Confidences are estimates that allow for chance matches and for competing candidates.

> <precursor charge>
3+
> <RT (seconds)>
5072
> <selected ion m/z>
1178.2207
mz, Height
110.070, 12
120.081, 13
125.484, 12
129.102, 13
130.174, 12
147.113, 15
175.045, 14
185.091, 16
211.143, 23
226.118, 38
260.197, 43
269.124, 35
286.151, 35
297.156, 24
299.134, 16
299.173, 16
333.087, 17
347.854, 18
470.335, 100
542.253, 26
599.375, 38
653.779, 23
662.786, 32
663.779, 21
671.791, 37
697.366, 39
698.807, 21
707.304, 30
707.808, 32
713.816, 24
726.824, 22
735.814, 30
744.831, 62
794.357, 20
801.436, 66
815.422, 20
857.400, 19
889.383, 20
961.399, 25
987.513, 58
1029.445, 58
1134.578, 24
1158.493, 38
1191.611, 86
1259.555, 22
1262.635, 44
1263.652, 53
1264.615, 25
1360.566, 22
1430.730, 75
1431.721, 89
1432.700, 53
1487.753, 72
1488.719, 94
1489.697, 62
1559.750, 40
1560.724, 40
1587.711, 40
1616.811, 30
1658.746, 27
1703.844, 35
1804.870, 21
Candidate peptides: {"ERPSVQC[+57.0215]GDETTAGVAATSGAGPAAGFWSDEPIIK": "90%"}
Modified residues: carbamidomethylation on C7
Formula: C151H234N42O54S
Calculated mass: 3531.6576 Da
Error: -4.9 ppm
Intensity explained: 64%
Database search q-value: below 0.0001
Protein: GYF domain-containing protein (TGME49_298610, A0A125YK80)
Location: 913-947
Taxon: Toxoplasma gondii
Measured neutral mass: 3531.640 Da
Peak identities: 120.08 -> immonium F; 129.10 -> y1-H2O; 147.11 -> y1; 185.09 -> PS internal; 211.14 -> PI internal; 226.12 -> AGP internal; 260.20 -> y2; 269.12 -> b2-NH3; 286.15 -> b2; 297.16 -> AGPA internal; 299.17 -> AGVA internal; 333.09 -> C[+57.0215]GD internal; 470.34 -> y4; 599.38 -> y5; 671.79 -> b12-H2O++; 697.37 -> b6; 707.30 -> b13-H2O++; 707.81 -> b13-NH3++; 735.81 -> b14-H2O++; 744.83 -> b14++; 794.36 -> b15++; 801.44 -> y7; 857.40 -> b7; 987.51 -> y8; 1029.45 -> b9; 1134.58 -> y9; 1158.49 -> b10; 1191.61 -> y10; 1262.64 -> y11; 1360.57 -> b12; 1430.73 -> y13; 1431.72 -> y13 isotope; 1487.75 -> y14; 1587.71 -> b15; 1658.75 -> b16

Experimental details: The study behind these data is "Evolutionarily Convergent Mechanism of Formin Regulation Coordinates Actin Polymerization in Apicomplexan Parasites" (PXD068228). The sample was prepared from Toxoplasma gondii ME49. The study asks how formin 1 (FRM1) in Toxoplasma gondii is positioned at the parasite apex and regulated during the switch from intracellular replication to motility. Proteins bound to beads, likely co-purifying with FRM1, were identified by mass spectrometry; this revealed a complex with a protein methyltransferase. enzyme=trypsin. Spectra were acquired on Orbitrap Eclipse.